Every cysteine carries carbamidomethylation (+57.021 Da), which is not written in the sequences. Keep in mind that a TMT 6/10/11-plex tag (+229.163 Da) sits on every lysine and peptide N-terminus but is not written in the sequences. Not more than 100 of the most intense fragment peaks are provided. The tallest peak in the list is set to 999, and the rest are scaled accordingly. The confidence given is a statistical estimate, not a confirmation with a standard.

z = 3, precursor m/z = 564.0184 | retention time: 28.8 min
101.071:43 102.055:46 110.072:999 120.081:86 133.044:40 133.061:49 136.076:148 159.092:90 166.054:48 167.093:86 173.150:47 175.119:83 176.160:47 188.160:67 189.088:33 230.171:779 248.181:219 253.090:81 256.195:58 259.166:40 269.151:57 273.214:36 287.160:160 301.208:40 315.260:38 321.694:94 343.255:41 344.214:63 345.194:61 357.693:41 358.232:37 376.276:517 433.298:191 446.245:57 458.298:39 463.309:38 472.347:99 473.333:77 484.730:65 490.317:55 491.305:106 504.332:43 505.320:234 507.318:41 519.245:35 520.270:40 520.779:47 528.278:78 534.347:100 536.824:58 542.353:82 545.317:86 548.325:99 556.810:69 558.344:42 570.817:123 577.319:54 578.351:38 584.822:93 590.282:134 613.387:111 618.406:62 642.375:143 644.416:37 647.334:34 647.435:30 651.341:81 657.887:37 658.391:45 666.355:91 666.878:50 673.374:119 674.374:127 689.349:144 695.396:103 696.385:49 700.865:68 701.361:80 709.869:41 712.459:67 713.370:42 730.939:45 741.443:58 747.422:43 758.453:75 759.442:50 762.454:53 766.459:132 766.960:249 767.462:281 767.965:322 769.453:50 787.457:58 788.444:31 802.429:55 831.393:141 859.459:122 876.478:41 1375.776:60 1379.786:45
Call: NLKEEIEK, probability 75% / NIEKEIEK, probability 15%
The fragments do not clearly separate these candidates.
Fragment annotation, assuming the first: y_1 = 376.276 | y_2 = 505.320 | y_3 = 618.406 | b_1 = 344.214 | b_5 2+ = 536.824 | b_7 2+ = 657.887 | y_5-NH3 = 859.459 | prec-NH3 3+ = 558.344 | immonium E = 102.055 | tag ion = 230.171 | b_7 2+ isotope = 658.391

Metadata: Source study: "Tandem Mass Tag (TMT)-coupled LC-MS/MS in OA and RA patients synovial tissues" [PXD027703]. The sample derives from Homo sapiens. The sample: run type: fraction series; material: synovial tissue; mixed groups: rheumatoid arthritis pools and osteoarthritis pools; extract: high pH reversed-phase peptide fraction. Protease used: trypsin. Fragment spectra were generated by HCD and measured on Q Exactive.